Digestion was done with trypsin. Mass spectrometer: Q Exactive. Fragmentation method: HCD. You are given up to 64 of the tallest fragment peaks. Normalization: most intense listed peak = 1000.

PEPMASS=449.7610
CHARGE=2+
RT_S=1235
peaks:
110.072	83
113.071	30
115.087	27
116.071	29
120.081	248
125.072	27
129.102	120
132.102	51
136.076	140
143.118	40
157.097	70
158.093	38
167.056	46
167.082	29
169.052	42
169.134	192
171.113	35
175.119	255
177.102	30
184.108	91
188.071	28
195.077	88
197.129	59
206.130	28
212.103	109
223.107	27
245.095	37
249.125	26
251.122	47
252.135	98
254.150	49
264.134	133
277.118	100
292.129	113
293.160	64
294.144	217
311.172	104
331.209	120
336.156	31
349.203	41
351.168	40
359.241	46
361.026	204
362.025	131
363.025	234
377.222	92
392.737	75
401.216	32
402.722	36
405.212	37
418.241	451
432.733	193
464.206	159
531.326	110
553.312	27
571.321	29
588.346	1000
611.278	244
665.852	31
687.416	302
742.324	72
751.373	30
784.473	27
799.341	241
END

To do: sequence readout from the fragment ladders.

The uncharged mass of the precursor at m/z 449.7610 (2+) is 897.507 Da.

y series, C-terminal residue first, counted from water plus a proton (19.018):
y1 175.119: +156.101 = R
y(n) 331.209: +156.090 = possibly R, or G + V (order not shown)
y(n) 418.241: +87.032 = S
y(n) 531.326: +113.085 = L/I
y(n) 588.346: +57.020 = G
y(n) 687.416: +99.070 = V
y(n) 784.473: +97.057 = P
End of the y ladder to MH+: 114.04 = N

The b ions, taken from the N-terminus, build up from a proton (1.007):
b2 212.103: +211.096 = possibly N + P (order not shown)
b3 311.172: +99.069 = V

What the steps support is NPVGLS[156.090 Da]R; they leave the rest open. Leu and Ile weigh the same, so both are written L.

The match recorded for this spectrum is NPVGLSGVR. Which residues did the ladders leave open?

- GV: calculated 156.090, observed 156.090
Its calculated mass is 897.503 Da, and the precursor gives 897.507.

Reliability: 0.99
Peak annotations: 129.102 = VG-CO internal, 143.118 = GL-CO internal, 157.097 = VG internal, 158.093 = y1-NH3, 169.134 = PV-CO internal, 171.113 = GL internal, 175.119 = y1, 184.108 = a2, 195.077 = b2-NH3, 197.129 = PV internal, 212.103 = b2, 254.150 = PVG internal, 293.160 = b3-H2O, 294.144 = b3-NH3, 311.172 = b3, 331.209 = y3, 351.168 = b4-NH3, 392.737 = y8²⁺, 401.216 = y4-NH3, 418.241 = y4, 531.326 = y5, 571.321 = y6-NH3, 588.346 = y6, 687.416 = y7, 784.473 = y8